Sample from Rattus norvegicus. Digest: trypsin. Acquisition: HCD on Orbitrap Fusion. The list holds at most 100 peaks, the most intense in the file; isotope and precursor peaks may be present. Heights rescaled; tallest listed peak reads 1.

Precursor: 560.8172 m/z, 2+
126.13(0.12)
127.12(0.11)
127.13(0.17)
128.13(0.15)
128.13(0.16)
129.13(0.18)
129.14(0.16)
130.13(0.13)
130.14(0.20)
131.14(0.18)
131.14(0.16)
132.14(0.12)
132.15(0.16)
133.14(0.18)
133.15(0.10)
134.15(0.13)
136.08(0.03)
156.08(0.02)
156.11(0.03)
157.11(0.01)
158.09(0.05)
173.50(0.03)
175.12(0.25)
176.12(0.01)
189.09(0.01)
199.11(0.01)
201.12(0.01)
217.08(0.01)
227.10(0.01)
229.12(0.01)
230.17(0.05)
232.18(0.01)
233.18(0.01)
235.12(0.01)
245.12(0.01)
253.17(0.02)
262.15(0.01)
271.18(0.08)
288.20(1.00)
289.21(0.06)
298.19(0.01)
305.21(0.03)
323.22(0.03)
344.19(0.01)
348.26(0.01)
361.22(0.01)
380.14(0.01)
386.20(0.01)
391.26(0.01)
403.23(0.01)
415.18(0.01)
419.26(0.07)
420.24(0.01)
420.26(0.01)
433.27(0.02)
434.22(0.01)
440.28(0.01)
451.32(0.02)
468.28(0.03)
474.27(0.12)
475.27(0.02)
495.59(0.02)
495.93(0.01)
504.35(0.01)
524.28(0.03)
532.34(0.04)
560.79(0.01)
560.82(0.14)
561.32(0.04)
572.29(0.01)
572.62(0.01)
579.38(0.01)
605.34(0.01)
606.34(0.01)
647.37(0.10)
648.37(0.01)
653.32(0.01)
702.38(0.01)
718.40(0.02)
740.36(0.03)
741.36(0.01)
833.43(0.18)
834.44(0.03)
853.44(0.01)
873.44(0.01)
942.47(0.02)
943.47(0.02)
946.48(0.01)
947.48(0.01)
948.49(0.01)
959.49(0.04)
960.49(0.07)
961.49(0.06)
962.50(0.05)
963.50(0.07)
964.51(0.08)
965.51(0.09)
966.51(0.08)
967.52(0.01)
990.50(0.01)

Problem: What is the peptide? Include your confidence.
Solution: [TMTpro]-NLDADLR [confident, 98%]

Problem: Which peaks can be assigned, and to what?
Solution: 175.12 = y1, 288.20 = y2, 403.23 = y3, 474.27 = y4, 702.38 = y6, 419.26 = b1, 532.34 = b2, 647.37 = b3, 718.40 = b4, 833.43 = b5, 157.11 = y1-H2O, 158.09 = y1-NH3, 271.18 = y2-NH3, 386.20 = y3-NH3, 391.26 = a1, 504.35 = a2, 560.82 = precursor++, 201.12 = internal LD-CO, 229.12 = internal LD, 415.18 = internal LDAD, 305.21 = tag ion, 126.13 = reporter, 127.12 = reporter, 127.13 = reporter, 128.13 = reporter, 128.13 = reporter, 129.13 = reporter, 129.14 = reporter, 130.13 = reporter, 130.14 = reporter, 131.14 = reporter, 131.14 = reporter, 132.14 = reporter, 132.15 = reporter, 133.14 = reporter, 133.15 = reporter, 134.15 = reporter, 176.12 = y1 M+1, 289.21 = y2 M+1, 420.26 = b1 M+1, 475.27 = y4 M+1, 561.32 = precursor++ M+1, 648.37 = b3 M+1, 834.44 = b5 M+1

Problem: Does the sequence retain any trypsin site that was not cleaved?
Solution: Zero missed sites.

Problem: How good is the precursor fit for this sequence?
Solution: Theoretical m/z = 560.8177, thus error = -0.9 ppm.